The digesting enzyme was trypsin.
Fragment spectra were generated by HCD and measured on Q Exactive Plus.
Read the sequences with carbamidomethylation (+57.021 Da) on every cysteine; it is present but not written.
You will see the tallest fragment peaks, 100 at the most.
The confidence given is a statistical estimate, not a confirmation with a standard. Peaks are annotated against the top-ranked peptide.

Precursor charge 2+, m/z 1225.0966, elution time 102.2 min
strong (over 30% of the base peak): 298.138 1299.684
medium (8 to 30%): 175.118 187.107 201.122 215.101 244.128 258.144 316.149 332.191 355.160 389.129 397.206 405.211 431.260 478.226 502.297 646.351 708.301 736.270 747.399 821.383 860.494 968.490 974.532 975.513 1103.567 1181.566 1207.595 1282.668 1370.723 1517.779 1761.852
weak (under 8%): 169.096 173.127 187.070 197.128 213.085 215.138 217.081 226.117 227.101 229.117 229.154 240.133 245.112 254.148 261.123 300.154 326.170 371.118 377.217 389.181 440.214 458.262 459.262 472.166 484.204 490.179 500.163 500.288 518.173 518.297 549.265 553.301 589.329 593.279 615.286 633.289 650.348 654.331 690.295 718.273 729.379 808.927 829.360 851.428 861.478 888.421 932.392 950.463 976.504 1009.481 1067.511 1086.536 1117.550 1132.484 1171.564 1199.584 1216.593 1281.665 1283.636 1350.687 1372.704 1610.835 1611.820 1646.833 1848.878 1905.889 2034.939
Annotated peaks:
internal AP	169.096
internal VT-28	173.127
internal EG	187.070
a2	187.107
internal PV	197.128
internal VT	201.122
b2	215.101
internal LT	215.138
internal VE	229.117
y2-17	258.144
b3-18	298.138
b3	316.149
y3	332.191
internal EGSN[+0.9840]	389.129
b4-18	397.206
y4	431.260
internal PVQN[+0.9840]	440.214
y5	502.297
y6	589.329
y7	646.351
y13(2+)	650.348
y8-18	729.379
y8	747.399
y9	860.494
b9	932.392
y10	975.513
y20-17(2+)	1009.481
y21(2+)	1067.511
y11-17	1086.536
y11	1103.567
b11-18	1132.484
y13-18	1281.665
y13-17	1282.668
y13	1299.684
y14	1370.723
y15	1517.779
y16	1646.833
y17	1761.852
y18	1848.878
y19	1905.889
y20	2034.939
Sequence: DVTVEGSN[+0.9840]EFAPVQN[+0.9840]LTGSAVGQK (65%) / DVTVEGSN[+0.9840]EFAPVQ[+0.9840]NLTGSAVGQK (25%) / DVTVEGSNEFAPVQN[+0.9840]LTGSAVGQK selected as M+1 (10%)